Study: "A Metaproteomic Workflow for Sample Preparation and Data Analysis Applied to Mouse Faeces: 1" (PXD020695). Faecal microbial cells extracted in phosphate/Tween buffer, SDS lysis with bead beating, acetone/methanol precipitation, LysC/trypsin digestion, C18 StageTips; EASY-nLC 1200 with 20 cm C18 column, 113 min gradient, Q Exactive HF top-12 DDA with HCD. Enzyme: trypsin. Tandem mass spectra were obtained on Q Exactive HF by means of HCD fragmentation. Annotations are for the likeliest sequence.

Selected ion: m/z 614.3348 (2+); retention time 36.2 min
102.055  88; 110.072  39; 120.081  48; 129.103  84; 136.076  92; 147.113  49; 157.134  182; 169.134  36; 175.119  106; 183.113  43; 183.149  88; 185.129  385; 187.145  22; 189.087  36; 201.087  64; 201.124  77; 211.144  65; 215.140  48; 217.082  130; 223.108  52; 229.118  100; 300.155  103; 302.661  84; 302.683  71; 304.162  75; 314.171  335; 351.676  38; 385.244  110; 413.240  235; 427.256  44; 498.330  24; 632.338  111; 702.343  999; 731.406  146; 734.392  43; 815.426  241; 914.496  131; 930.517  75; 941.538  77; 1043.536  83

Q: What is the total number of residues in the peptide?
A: 11 residues.

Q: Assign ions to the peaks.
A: imm E 102.055, a2 157.134, y1 175.119, internal-IP-CO 183.149, b2 185.129, internal-AE 201.087, internal-EV-CO 201.124, internal-IP 211.144, internal-EV 229.118, internal-AEV 300.155, y2 304.162, b3 314.171, y6^2 351.676, a4 385.244, b4 413.240, y6 702.343, y7 815.426, y8 914.496, y9 1043.536

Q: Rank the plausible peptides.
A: LAEVIPATEER
Match confidence: secure
Alternative assignments: none close